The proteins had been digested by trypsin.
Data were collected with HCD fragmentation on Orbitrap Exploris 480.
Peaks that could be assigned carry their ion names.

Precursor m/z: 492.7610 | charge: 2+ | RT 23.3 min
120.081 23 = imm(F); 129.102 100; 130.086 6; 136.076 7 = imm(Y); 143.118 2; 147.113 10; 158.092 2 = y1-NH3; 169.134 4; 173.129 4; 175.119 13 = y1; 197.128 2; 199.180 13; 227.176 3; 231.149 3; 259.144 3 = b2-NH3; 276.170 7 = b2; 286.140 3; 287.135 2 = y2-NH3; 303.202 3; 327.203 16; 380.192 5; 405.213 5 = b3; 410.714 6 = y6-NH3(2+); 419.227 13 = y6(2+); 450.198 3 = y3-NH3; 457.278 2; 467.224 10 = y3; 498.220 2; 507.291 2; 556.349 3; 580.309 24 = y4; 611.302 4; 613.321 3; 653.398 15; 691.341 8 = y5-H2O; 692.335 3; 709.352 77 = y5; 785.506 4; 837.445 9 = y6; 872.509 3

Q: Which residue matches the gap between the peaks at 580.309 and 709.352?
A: The match is glutamate (E): gap 129.043, residue mass 129.043.

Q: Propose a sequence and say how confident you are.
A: FKELYER - 99%

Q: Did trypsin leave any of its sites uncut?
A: 1, after K2.

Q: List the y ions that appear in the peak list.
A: y1, y3, y4, y5 and y6.